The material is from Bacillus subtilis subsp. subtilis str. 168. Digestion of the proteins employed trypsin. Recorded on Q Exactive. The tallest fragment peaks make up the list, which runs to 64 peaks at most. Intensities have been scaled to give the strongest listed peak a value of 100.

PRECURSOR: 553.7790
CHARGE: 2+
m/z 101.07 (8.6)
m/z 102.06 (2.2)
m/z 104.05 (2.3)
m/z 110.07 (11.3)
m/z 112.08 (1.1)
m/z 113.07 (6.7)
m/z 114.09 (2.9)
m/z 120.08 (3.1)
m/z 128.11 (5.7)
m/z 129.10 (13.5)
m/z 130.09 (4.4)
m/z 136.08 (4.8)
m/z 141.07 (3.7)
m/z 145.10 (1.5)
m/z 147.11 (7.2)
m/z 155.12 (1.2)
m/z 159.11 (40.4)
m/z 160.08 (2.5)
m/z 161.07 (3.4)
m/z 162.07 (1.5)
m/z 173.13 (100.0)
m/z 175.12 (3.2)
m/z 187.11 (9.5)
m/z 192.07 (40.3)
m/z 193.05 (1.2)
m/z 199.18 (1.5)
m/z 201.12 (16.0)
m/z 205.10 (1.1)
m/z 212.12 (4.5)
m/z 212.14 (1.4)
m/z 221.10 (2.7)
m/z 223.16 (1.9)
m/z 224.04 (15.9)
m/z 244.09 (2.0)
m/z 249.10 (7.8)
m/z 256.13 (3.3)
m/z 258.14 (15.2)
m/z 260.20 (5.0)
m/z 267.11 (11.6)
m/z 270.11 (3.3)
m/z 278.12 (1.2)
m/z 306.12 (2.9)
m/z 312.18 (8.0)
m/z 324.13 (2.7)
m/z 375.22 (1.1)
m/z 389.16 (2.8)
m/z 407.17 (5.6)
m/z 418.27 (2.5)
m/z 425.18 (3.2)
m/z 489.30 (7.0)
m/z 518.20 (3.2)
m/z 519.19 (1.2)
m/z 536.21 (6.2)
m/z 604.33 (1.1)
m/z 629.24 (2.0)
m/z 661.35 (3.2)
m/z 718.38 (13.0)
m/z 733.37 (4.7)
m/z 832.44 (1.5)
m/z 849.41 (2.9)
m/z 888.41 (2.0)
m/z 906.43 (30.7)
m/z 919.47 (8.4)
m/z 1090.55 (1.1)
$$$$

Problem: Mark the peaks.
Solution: imm(M) = 104.05, y(1)-H2O+ = 129.10, y(1)-NH3+ = 130.09, y(1)+ = 147.11, a(2)+ = 173.13, b(2)+ = 201.12, internal GDA = 244.09, b(3)+ = 258.14, y(2)+ = 260.20, y(4)+ = 418.27, y(5)+ = 489.30, y(6)+ = 604.33, y(7)+ = 661.35, y(8)+ = 718.38, y(9)+ = 849.41, y(10)+ = 906.43

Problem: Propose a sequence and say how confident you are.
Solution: TVGMGGDAGTIK (confidence 99%)

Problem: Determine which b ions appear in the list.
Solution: b2 and b3.

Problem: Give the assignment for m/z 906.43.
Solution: Identity of m/z 906.43: y(10)+ - the last 10 residues (GMGGDAGTIK), charge 1+.

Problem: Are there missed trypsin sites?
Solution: Zero missed sites.